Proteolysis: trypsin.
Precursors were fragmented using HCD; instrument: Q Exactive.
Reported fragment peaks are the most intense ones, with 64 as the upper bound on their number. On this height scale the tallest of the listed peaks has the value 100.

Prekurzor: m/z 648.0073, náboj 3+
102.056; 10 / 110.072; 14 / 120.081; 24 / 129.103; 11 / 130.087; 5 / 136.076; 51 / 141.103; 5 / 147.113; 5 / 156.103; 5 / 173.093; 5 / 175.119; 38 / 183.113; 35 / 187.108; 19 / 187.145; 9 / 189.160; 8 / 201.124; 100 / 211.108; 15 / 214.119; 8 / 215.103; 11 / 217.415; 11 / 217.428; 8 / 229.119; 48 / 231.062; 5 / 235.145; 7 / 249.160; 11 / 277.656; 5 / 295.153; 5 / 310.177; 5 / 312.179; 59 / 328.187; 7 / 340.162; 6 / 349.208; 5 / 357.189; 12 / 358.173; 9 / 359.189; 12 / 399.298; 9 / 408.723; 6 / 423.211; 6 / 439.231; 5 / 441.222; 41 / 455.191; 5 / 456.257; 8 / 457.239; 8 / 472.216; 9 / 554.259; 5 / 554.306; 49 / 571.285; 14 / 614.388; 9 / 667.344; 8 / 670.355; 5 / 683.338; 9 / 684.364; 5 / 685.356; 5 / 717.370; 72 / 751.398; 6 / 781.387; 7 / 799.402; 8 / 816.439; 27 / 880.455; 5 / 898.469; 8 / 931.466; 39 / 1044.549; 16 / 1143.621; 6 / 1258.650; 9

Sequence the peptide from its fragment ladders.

The precursor m/z of 648.0073 at charge 3+ translates to a neutral mass of 1941.000 Da.

From a start of water plus a proton (19.018), the y ions read from the C-terminal end:
y1 175.119: +156.101 = R
y2 312.179: +137.060 = H
y3 441.222: +129.043 = E
y4 554.306: +113.084 = L/I
y5 717.370: +163.064 = Y
y6 816.439: +99.069 = V
y7 931.466: +115.027 = D
y8 1044.549: +113.083 = L/I
y9 1143.621: +99.072 = V
y10 1258.650: +115.029 = D
End of the y ladder to MH+: 683.36 = an unresolved gap

b ladder from the N-terminus, baseline proton = 1.007:
b2 229.119: +228.112 = a gap that could be D + L/I, or E + V, or M + P
b3 328.187: +99.068 = V
b? 684.364: +356.177 = an unresolved gap
b? 799.402: +115.038 = D
b? 898.469: +99.067 = V

So far the sequence reads {228.112}V{356.177}DVLDVYLEHR, with masses in place of the unread parts. Read L as L or I.

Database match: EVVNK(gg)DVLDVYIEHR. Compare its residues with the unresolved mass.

EV accounts for the 228.112 gap (calc. 228.111).
NK(gg) accounts for the 356.177 gap (calc. 356.181).
Calculated mass 1940.996 Da; observed 1941.000 Da.

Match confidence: near certain
Peaks accounted for: 102.056 -> a_1, 110.072 -> Imm-H, 136.076 -> Imm-Y, 175.119 -> y_1, 187.108 -> internal DV-28, 201.124 -> a_2, 211.108 -> b_2-18, 214.119 -> internal VN, 215.103 -> internal DV, 229.119 -> b_2, 277.656 -> y_4^2+, 295.153 -> y_2-17, 310.177 -> b_3-18, 312.179 -> y_2, 328.187 -> b_3, 357.189 -> internal NK(gg), 358.173 -> internal K(gg)D, 359.189 -> y_5^2+, 408.723 -> y_6^2+, 423.211 -> y_3-18, 441.222 -> y_3, 456.257 -> internal VNK(gg), 457.239 -> internal K(gg)DV, 472.216 -> internal NK(gg)D, 554.306 -> y_4, 571.285 -> internal VNK(gg)D, 667.344 -> b_5-17, 684.364 -> b_5, 717.370 -> y_5, 751.398 -> b_12^2+, 781.387 -> b_6-18, 799.402 -> b_6, 816.439 -> y_6, 880.455 -> b_7-18, 898.469 -> b_7, 931.466 -> y_7, 1044.549 -> y_8, 1143.621 -> y_9, 1258.650 -> y_10